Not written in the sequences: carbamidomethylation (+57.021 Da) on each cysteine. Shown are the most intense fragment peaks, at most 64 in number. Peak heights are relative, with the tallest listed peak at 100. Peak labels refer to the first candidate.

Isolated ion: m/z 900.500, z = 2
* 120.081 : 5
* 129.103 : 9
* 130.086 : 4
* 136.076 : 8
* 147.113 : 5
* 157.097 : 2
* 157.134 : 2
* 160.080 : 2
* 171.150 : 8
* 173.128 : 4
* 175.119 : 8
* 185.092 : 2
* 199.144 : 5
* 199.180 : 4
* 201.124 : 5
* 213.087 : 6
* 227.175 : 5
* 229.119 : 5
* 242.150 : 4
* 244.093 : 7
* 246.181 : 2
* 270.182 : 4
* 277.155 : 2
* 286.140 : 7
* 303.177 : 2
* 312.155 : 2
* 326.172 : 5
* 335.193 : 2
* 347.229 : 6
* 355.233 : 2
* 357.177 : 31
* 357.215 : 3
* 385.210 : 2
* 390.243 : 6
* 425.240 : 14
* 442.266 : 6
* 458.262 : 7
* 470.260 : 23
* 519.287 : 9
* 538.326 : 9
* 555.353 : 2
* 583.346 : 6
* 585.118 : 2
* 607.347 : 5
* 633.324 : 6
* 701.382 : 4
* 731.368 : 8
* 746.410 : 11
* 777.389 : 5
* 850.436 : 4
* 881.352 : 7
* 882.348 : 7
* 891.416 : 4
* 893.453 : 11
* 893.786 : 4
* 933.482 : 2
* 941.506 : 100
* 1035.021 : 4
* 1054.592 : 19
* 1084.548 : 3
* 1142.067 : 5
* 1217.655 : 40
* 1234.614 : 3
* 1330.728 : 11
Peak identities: 175.119 y1 | 390.243 y3 | 519.287 y4 | 731.368 y6 | 941.506 y8 | 1054.592 y9 | 1217.655 y10 | 1330.728 y11 | 229.119 b2 | 357.177 b3 | 470.260 b4 | 583.346 b5 | 746.410 b6 | 201.124 a2 | 442.266 a4 | 555.353 a5 | 185.092 internal-PD-CO | 199.180 internal-LI-CO | 213.087 internal-PD | 227.175 internal-LI | 242.150 internal-QL | 244.093 internal-DQ | 277.155 internal-IY | 326.172 internal-LPD | 355.233 internal-QLI | 136.076 imm Y
Putative peptide: LDQLIYIPLPDEKSR [0.99]
PTMs: none
Matched intensity: 65%
Bond coverage: 10 of 14
Order not fixed by the main ion series: L1-D2, P8-L9, P10-D11, K13-S14

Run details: Organism: Homo sapiens. Protease used: trypsin. The experiment used HCD for fragmentation.